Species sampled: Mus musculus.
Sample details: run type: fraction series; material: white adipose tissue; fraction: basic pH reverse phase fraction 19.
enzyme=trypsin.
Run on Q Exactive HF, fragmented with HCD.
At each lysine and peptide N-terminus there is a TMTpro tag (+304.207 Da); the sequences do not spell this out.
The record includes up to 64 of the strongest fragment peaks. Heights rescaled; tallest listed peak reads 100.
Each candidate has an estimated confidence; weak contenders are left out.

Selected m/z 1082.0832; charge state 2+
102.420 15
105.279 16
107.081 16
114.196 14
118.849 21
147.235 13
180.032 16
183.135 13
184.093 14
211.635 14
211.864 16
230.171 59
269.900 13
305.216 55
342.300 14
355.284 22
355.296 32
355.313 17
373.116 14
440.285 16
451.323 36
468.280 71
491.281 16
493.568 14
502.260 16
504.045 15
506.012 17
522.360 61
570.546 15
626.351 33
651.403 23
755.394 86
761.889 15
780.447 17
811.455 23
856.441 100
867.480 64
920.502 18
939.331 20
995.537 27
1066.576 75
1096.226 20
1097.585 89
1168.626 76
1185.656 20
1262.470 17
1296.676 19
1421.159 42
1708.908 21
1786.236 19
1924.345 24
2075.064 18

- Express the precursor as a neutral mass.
  2162.152 Da, the result of (m/z minus 1.00728) times 2.

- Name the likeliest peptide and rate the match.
  1. YASETLQAQSEEAK, confident

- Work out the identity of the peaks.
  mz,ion
856.441,b5
1097.585,b7
755.394,b4
1168.626,b8
1066.576,y7
468.280,b1
867.480,y5
522.360,y2
305.216,tag ion
451.323,y1
626.351,b3
995.537,y6
651.403,y3
1296.676,b9
780.447,y4
440.285,a1